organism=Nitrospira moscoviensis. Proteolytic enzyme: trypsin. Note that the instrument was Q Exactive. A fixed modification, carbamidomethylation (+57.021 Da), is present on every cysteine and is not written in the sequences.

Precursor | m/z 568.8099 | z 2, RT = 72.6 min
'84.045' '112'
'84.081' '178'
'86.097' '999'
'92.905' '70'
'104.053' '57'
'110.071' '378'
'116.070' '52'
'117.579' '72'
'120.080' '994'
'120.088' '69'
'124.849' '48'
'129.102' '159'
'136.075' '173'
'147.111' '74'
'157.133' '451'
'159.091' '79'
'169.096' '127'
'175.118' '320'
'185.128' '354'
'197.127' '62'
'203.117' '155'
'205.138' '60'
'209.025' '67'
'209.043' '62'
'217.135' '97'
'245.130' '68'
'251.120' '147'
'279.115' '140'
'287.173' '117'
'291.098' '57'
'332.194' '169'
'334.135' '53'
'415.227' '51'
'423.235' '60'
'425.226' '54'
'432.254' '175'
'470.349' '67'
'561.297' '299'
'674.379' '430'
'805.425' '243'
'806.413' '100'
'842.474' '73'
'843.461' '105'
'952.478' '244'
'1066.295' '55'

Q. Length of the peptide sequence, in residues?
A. Residues: 10.

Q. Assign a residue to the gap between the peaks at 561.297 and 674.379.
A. Between the peaks lies a gap of 113.082, matching leucine or isoleucine (L/I), for which the residue mass is 113.084.

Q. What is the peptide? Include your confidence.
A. ALFMLEGSLR
Probability: 0.99

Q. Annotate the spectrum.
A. immonium E-H2O 84.045 | immonium L/I 86.097 | immonium M 104.053 | immonium F 120.080 | a2 157.133 | y1 175.118 | b2 185.128 | internal ML-CO 217.135 | internal ML 245.130 | internal FM-CO 251.120 | internal FM 279.115 | b3 332.194 | y4-NH3 415.227 | y4 432.254 | y5 561.297 | y6 674.379 | y7 805.425 | y8 952.478